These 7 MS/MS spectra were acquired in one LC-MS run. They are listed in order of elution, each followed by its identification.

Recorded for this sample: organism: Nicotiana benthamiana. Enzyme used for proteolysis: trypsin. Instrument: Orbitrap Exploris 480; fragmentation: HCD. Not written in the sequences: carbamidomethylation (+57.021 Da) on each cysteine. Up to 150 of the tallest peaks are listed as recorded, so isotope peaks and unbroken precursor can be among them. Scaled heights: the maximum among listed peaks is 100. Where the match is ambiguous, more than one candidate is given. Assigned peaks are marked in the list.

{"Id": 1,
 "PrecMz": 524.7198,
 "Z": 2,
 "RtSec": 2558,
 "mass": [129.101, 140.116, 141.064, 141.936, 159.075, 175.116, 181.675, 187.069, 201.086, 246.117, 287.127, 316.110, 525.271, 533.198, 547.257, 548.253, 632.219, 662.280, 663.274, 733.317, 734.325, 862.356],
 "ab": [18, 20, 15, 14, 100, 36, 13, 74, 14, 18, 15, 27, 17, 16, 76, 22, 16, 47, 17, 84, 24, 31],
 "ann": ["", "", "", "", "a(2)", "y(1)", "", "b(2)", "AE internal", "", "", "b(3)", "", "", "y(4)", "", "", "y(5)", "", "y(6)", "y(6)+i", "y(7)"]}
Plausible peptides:
- DAEADGWER [99%]

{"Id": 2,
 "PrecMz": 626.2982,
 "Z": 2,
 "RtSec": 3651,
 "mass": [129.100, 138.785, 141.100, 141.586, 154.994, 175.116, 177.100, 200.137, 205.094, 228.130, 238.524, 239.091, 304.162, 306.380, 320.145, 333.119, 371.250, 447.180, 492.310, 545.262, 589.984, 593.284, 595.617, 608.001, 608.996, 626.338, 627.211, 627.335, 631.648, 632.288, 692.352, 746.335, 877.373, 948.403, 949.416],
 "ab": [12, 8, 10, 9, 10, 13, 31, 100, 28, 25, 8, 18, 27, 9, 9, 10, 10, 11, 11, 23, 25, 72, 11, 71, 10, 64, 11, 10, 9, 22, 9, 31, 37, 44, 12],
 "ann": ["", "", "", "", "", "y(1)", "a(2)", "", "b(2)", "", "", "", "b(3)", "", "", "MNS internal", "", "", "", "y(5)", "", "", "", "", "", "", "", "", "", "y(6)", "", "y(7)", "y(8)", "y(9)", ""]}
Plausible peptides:
- GFVAMNSPSGER [90%]

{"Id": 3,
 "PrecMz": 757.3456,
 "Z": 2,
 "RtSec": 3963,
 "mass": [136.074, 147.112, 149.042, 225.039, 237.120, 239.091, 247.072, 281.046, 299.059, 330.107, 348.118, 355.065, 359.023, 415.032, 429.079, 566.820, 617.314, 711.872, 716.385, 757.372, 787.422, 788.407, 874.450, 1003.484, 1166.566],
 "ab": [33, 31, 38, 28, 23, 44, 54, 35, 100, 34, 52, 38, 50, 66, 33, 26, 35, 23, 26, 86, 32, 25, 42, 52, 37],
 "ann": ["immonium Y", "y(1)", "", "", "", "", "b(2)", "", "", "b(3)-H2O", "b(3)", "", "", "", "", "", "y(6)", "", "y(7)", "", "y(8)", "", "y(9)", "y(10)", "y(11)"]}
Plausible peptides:
- MDTYESAVGEANVK [99%]

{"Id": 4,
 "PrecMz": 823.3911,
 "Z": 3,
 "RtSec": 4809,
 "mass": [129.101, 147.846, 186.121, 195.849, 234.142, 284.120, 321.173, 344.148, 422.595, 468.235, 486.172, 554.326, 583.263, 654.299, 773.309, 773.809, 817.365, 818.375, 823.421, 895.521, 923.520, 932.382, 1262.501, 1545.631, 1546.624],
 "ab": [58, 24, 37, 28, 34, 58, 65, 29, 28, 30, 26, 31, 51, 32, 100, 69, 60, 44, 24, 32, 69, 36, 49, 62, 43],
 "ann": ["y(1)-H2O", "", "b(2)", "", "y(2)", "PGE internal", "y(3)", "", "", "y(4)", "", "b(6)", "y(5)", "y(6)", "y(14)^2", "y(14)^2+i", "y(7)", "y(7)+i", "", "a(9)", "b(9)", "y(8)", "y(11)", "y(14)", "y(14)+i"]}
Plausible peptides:
- GKAPISQQLPGESDQDYADFSSK [90%]

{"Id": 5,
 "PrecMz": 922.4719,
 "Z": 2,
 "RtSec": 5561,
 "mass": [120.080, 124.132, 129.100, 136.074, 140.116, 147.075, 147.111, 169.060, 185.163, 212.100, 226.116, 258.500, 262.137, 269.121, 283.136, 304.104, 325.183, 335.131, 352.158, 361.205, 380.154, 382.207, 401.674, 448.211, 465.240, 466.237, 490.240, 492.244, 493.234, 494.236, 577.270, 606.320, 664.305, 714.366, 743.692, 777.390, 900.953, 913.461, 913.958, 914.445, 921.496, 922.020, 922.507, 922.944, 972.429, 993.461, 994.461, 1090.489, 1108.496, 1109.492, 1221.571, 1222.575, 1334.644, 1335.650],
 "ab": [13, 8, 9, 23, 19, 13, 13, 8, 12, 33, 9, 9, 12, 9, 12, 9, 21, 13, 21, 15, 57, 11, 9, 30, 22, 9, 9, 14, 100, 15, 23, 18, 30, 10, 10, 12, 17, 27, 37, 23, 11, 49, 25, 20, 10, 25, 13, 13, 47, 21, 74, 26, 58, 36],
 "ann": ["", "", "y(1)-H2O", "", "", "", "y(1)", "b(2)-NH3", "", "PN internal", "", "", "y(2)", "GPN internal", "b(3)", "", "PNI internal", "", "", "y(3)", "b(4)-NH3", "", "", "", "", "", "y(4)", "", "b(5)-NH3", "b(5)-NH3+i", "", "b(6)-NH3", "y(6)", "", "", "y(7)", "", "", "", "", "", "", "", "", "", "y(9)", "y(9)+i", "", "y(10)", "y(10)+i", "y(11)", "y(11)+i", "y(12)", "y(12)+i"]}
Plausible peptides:
- QGPNILLDDTLSSEVDK [99%]

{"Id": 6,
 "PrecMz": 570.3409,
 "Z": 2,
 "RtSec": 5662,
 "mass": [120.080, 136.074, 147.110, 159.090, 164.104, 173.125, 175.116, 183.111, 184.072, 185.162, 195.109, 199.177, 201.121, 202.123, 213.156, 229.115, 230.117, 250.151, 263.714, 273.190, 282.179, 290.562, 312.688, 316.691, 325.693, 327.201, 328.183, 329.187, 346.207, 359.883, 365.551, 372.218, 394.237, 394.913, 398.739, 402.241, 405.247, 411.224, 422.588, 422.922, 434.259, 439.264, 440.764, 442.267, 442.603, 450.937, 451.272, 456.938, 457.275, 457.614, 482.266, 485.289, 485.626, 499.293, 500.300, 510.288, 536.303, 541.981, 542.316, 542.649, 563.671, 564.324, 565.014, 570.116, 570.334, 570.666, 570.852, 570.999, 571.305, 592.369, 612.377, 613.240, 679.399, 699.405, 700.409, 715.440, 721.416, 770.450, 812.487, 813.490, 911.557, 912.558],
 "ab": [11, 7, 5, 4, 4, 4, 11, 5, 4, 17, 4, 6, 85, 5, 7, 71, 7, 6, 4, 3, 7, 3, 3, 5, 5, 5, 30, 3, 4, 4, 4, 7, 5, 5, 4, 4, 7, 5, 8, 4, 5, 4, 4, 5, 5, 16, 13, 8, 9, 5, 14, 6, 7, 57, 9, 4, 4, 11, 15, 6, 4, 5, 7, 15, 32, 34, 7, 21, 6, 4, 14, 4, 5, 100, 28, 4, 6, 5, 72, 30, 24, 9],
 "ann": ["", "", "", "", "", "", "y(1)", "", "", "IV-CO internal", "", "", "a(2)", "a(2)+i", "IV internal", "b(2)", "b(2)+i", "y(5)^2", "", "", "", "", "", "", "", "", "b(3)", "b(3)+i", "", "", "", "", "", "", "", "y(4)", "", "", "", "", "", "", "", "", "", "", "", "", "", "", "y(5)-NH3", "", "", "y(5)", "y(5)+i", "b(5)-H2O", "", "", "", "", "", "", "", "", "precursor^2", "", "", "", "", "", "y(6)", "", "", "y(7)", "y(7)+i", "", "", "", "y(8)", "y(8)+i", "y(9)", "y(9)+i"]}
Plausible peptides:
- DIVISLPGGLR [98%]

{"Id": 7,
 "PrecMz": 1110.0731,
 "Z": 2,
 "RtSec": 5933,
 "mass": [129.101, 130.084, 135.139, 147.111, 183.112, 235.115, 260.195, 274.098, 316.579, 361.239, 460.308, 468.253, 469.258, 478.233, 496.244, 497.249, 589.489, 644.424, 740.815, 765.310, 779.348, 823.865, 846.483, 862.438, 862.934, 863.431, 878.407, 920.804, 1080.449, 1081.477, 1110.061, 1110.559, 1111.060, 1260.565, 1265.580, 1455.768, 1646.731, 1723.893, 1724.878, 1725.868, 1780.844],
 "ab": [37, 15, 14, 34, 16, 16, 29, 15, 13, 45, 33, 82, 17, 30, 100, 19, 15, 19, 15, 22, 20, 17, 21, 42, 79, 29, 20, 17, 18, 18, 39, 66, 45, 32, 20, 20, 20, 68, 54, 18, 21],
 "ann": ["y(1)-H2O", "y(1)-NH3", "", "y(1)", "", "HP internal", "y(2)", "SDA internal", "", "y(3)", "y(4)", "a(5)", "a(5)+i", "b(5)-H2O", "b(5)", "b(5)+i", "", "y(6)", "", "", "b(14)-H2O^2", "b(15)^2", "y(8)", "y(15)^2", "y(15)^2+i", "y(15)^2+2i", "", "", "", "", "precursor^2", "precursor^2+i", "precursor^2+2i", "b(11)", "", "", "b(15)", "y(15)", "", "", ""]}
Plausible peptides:
- TASVHPPYFEMISDAIVTLK [90%]